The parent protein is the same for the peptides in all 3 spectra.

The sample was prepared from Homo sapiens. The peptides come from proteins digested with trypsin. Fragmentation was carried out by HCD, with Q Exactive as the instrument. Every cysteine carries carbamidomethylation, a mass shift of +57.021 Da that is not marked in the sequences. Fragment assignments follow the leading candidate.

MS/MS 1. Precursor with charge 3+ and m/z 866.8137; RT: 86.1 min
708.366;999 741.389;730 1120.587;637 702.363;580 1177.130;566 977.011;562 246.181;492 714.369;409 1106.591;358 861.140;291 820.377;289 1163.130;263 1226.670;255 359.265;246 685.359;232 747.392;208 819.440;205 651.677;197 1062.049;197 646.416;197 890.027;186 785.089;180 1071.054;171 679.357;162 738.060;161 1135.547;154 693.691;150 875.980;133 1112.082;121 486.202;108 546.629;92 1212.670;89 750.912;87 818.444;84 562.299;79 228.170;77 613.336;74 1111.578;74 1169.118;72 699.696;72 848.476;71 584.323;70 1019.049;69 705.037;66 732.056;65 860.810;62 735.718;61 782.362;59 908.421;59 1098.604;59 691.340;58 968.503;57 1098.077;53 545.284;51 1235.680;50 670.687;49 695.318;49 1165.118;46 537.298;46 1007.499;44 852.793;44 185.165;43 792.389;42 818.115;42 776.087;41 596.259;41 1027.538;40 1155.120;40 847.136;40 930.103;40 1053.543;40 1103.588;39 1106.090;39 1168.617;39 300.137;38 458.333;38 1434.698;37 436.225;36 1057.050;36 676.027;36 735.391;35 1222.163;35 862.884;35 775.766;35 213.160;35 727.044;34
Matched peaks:
  246.181 y2 +VK
  359.265 y3 +I
  458.333 y4 +V
  646.416 y6 +TS
  848.476 y8 +SD
  1098.604 y10 +HI
  890.027 y16++
  1165.118 y20++
  562.299 b4
  691.340 b5 +E
  820.377 b6 +E
  545.284 b8++ +IR
  750.912 b12++
  819.440 b13++ +H
  875.980 b14++ +I
  977.011 b16++ +SD
  1027.538 b17++ +T
  1071.054 b18++ +S
  1120.587 b19++ +V
  1177.130 b20++ +I
  1226.670 b21++ +V
  228.170 y2-H2O
  1212.670 y21-H2O++
  968.503 b16-NH3++
  1062.049 b18-H2O++
  1111.578 b19-H2O++
  1112.082 b19-NH3++
  1168.617 b20-NH3++
  792.389 a6
  860.810 p-H2O+++
  861.140 p-NH3+++
  185.165 internal VL-CO
  213.160 internal VL
  1169.118 b20-NH3++ M+1
Candidates: {"RLYEEEIRVLQAHISDTSVIVK": "near certain, 99%"}

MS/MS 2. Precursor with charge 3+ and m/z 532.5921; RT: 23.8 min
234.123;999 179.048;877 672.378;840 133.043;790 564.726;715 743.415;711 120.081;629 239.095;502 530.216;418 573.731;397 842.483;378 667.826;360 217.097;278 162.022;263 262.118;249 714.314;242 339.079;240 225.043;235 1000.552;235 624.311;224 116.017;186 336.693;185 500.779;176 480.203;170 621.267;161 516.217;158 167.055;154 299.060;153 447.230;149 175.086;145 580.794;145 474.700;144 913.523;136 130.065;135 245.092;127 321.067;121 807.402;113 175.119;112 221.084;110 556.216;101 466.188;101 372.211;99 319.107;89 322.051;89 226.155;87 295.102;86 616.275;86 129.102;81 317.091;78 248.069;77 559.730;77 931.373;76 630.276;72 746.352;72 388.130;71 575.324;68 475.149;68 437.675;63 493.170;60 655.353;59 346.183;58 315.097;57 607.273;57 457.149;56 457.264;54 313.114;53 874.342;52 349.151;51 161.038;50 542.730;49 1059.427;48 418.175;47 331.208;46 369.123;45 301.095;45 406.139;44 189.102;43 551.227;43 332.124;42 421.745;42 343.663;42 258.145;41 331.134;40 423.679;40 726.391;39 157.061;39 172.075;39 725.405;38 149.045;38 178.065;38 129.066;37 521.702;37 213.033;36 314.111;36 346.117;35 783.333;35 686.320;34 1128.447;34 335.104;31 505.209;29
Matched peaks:
  175.119 y1 +R
  346.183 y3 +GN
  447.230 y4 +T
  575.324 y5 +K
  672.378 y6 +P
  336.693 y6++
  743.415 y7 +A
  372.211 y7++
  842.483 y8 +V
  421.745 y8++
  913.523 y9 +A
  457.264 y9++
  1000.552 y10 +S
  500.779 y10++
  580.794 y11++ +C
  624.311 y12++ +S
  667.826 y13++ +S
  262.118 b2 +NF
  349.151 b3 +S
  655.353 y6-NH3
  725.405 y7-H2O
  726.391 y7-NH3
  245.092 b2-NH3
  332.124 b3-NH3
  418.175 b4-H2O
  234.123 a2
  258.145 internal SAV
  301.095 internal CSA-H2O
  317.091 internal SSC-H2O
  319.107 internal CSA
  335.104 internal SSC
  406.139 internal SCSA
  120.081 imm(F)
  133.043 imm(C(cam))
Candidates: {"NFSSCSAVAPKTGNR": "near certain, 99%"}
Probable co-eluting peptide: CYRPHCGQSLCC (3+), giving y1 179.048, y2 339.079, b3 480.203, b5 714.314, b6 874.342, b8 1059.427

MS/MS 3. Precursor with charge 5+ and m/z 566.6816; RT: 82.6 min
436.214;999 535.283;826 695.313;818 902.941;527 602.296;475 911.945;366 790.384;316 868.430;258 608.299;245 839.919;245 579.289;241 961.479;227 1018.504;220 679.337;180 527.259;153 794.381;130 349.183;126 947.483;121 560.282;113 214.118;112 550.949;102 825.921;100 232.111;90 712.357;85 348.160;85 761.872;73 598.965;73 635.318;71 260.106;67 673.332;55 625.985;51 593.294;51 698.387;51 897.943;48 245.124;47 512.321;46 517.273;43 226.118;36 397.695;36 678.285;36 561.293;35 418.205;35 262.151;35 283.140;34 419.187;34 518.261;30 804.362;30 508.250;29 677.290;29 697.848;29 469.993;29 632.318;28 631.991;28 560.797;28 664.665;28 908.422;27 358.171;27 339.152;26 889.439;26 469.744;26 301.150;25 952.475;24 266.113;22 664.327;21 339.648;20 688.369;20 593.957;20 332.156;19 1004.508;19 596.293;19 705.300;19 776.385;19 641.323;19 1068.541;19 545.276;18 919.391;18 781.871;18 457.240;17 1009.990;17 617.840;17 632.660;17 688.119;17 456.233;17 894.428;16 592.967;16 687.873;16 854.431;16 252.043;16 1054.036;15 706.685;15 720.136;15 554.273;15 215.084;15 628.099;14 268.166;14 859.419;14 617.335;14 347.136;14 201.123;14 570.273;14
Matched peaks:
  262.151 y2 +SR
  349.183 y3 +S
  436.214 y4 +S
  535.283 y5 +V
  695.313 y6 +C
  348.160 y6++
  794.381 y7 +V
  397.695 y7++
  908.422 y8 +N
  512.321 b4
  698.387 b6 +GE
  560.797 b9++ +EHR
  617.335 b10++ +L
  761.872 b12++ +CE
  508.250 b12+++
  790.384 b13++ +G
  527.259 b13+++
  839.919 b14++ +V
  560.282 b14+++
  868.430 b15++ +G
  579.289 b15+++
  911.945 b16++ +S
  608.299 b16+++
  961.479 b17++ +V
  641.323 b17+++
  1018.504 b18++ +N
  679.337 b18+++
  712.357 b19+++ +V
  245.124 y2-NH3
  332.156 y3-NH3
  418.205 y4-H2O
  419.187 y4-NH3
  517.273 y5-H2O
  518.261 y5-NH3
  678.285 y6-NH3
  339.152 y6-H2O++
  339.648 y6-NH3++
  781.871 b13-NH3++
  859.419 b15-H2O++
  902.941 b16-H2O++
  952.475 b17-H2O++
  1009.990 b18-NH3++
  214.118 internal VN
  232.111 internal VC-CO
  260.106 internal VC
  283.140 internal SVN-H2O
  301.150 internal SVN
  347.136 internal CVS
  358.171 internal GSVN
  617.840 b10++ M+1
Candidates: {"RLLEGEEHRLCEGVGSVNVCVSSSR": "near certain, 99%"}

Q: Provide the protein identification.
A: Keratin, type II cuticular Hb5 (KRT85, P78386).

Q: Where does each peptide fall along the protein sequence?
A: NFSSCSAVAPKTGNR (17-31), RLYEEEIRVLQAHISDTSVIVK (258-279), RLLEGEEHRLCEGVGSVNVCVSSSR (425-449).

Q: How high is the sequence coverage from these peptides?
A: Of 507 residues, they cover 62 (12%).